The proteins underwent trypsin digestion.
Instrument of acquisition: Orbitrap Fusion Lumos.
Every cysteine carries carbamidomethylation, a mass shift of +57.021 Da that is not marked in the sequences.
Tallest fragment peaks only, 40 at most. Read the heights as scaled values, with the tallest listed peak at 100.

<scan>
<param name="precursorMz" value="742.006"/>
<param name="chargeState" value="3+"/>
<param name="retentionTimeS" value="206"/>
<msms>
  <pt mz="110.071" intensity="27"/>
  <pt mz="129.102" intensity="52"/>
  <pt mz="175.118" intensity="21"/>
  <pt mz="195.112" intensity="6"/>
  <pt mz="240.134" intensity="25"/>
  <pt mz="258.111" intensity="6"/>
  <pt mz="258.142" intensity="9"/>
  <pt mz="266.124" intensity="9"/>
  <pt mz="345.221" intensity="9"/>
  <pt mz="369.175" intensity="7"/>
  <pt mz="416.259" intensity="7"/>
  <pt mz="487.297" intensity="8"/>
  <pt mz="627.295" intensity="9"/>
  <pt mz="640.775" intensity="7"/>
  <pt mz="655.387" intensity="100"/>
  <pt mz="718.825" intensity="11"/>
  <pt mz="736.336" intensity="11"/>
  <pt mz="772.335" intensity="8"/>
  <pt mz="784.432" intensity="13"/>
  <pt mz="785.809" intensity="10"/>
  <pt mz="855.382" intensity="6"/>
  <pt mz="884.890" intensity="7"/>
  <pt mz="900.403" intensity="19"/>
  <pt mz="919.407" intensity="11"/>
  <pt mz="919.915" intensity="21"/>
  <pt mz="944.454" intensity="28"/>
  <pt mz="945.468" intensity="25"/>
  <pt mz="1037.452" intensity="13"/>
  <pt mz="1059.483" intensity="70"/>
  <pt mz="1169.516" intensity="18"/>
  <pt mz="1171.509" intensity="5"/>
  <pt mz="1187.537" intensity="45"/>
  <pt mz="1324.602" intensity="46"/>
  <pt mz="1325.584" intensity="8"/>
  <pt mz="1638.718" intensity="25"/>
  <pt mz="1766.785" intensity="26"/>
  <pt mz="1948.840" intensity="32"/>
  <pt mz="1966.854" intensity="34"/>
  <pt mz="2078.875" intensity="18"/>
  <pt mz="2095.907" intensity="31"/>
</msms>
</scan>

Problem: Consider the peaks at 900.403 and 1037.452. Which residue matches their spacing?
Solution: That is a gap of 137.049, so it matches histidine (H) (residue mass 137.059).

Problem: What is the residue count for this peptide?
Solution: It contains 21 residues.

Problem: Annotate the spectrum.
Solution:
mz,ion
110.071,immonium H
175.118,y1
240.134,b2-H2O
258.142,b2
266.124,QH internal
345.221,y3
369.175,b3-H2O
416.259,y4
487.297,y5
640.775,b12^2
655.387,y7
736.336,prec-NH3^3
772.335,b8
784.432,y8
855.382,y16^2
900.403,b9
919.407,y18^2
919.915,y18^2 isotope
944.454,y9
1037.452,b10
1059.483,y10
1169.516,y11-H2O
1187.537,y11
1324.602,y12
1638.718,y15
1766.785,y17
1948.840,y19-H2O
1966.854,y19
2078.875,y20-NH3
2095.907,y20

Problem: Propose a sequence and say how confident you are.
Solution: KEEAGAGEQHQDCEPAAAAVR (99%)

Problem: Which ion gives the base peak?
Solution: That's y7 at m/z 655.387, in other words the last 7 residues (PAAAAVR), charge 1+.

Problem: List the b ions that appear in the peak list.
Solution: b2, b8, b9, b10 and b12.

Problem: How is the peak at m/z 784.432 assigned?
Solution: Ion y8 is the peak at m/z 784.432: the last 8 residues (EPAAAAVR), charge 1+.

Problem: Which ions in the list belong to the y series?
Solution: y1, y3, y4, y5, y7, y8, y9, y10, y11, y12, y15, y16, y17, y18, y19 and y20.